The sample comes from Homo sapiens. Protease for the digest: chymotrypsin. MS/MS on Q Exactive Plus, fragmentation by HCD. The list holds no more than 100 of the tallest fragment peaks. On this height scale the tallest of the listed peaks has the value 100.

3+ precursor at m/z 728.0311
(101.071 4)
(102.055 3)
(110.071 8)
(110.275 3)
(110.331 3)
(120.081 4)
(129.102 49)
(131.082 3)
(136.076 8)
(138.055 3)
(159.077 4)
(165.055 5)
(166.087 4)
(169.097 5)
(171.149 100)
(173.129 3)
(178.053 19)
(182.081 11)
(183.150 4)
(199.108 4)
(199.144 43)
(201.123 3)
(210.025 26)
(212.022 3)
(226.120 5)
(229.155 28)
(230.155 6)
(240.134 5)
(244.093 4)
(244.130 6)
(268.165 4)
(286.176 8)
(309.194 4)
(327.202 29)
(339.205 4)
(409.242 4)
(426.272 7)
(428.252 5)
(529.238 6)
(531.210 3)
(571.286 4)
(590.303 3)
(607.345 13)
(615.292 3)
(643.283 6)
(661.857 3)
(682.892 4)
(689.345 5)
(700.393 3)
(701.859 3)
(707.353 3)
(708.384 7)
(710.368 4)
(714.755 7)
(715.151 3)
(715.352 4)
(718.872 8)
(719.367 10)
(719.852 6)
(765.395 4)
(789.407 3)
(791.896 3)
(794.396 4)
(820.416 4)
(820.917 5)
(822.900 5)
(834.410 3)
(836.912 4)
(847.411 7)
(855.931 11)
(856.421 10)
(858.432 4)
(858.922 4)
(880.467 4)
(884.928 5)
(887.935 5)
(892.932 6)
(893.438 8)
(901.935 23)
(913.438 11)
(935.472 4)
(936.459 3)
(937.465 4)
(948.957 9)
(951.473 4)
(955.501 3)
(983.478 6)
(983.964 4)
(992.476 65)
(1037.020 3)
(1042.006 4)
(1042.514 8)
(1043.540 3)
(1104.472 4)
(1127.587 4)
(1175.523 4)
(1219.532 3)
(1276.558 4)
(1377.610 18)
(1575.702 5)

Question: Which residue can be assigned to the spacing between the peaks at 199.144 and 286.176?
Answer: The interval measures 87.032 and matches serine (S), residue mass 87.032.

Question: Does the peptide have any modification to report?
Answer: No.

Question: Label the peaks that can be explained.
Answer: [(171.15, "a2"), (992.48, "y19(2+)"), (199.14, "b2"), (327.20, "int PTK"), (607.35, "y5"), (182.08, "y1"), (855.93, "y16(2+)"), (913.44, "y17(2+)"), (719.37, "y14-17(2+) 13C"), (948.96, "y18(2+)"), (718.87, "y14-17(2+)"), (136.08, "imm. Y"), (1042.51, "y20(2+) 13C"), (286.18, "b3"), (847.41, "y16-17(2+)"), (426.27, "int PTKV"), (708.38, "y6"), (244.13, "int AAT"), (983.48, "y19-18(2+)"), (428.25, "int TPTK"), (226.12, "int AAT-18"), (244.09, "int DQ"), (199.11, "int TP"), (159.08, "int SA"), (951.47, "b19(2+)"), (339.21, "b4-18"), (101.07, "imm. Q"), (409.24, "y3"), (1042.01, "y20(2+)"), (268.17, "b3-18"), (983.96, "y19-17(2+)"), (309.19, "int PTK-18"), (880.47, "y8"), (131.08, "int SA-28"), (791.90, "y15(2+)"), (102.06, "imm. E"), (661.86, "y13(2+)")]

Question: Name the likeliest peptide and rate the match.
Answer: VVSADQEMSGRAAATTPTKVY 99%

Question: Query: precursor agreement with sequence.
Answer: The m/z should be 728.0318 in theory, so the error is -1.0 ppm.

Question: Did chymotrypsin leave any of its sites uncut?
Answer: Missed sites: 0.

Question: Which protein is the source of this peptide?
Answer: Synaptopodin (SYNPO, Q8N3V7), residues 446 to 466.